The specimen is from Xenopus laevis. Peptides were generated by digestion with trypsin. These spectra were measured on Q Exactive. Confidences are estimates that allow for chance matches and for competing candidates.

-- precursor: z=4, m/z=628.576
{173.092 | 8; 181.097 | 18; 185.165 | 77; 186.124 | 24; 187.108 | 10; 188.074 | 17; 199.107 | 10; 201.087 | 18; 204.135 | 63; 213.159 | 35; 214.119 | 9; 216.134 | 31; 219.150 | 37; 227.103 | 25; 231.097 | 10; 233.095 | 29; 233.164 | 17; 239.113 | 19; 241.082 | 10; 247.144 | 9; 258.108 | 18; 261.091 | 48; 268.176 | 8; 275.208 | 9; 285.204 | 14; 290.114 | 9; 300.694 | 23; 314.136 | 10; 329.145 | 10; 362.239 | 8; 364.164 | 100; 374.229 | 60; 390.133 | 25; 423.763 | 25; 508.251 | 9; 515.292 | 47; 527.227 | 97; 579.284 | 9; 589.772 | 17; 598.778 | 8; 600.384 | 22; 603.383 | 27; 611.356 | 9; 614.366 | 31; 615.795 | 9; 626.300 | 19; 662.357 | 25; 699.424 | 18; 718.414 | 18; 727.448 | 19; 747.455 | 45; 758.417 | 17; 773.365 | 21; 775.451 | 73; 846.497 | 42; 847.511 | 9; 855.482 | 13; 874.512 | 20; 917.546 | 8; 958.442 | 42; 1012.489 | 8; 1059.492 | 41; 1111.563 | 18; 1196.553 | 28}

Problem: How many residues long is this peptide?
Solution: Number of residues: 22.

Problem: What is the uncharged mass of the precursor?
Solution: Take the m/z, subtract 1.00728, multiply what remains by 4, and you get 2510.275 Da.

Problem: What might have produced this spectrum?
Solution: KRTELFVAAEGIHTGQFVYC(cam)GK, probability 99%

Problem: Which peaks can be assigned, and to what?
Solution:
204.135	y2
364.164	y3
527.227	y4
626.300	y5
773.365	y6
958.442	y8
1059.492	y9
1196.553	y10
598.778	y10^2+
285.204	b2
515.292	b4
775.451	b6
874.512	b7
662.357	b18^3+
186.124	y2-18
187.108	y2-17
589.772	y10-18^2+
268.176	b2-17
611.356	b5-17
758.417	b6-17
747.455	a6
173.092	internal AE-28
201.087	internal AE
219.150	internal FV-28
231.097	internal TE
239.113	internal HT
247.144	internal FV
258.108	internal AEG
329.145	internal AAEG

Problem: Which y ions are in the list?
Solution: y2, y3, y4, y5, y6, y8, y9 and y10.

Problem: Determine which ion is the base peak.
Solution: What appears at m/z 364.164 is y3, namely the last 3 residues (CGK), charge 1+.

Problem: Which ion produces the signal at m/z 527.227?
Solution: It is y4 at m/z 527.227: the last 4 residues (YCGK), charge 1+.